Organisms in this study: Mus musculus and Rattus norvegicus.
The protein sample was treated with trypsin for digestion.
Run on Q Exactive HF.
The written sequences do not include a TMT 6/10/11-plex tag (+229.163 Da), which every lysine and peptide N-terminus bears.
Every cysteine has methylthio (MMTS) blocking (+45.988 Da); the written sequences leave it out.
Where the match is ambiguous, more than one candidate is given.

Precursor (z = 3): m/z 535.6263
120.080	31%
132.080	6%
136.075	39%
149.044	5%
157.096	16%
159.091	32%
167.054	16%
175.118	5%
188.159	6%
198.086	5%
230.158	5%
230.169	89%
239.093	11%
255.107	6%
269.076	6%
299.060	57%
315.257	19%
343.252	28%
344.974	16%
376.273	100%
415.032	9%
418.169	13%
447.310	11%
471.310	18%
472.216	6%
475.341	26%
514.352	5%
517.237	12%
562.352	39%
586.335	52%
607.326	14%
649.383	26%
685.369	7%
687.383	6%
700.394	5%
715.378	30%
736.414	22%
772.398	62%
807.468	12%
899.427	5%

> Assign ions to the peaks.
159.091: immonium W, 230.169: whole tag, 315.257: a1, 343.252: b1, 376.273: y1, 471.310: b2, 562.352: y2, 586.335: b3, 649.383: y3, 687.383: a4, 715.378: b4, 736.414: y4, 772.398: b5

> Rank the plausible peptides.
LQDEGPSSWK
Estimated confidence: secure, 99%
Runners-up: none in contention

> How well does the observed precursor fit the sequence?
The calculated value is m/z 535.6277, and the resulting error is -2.5 ppm.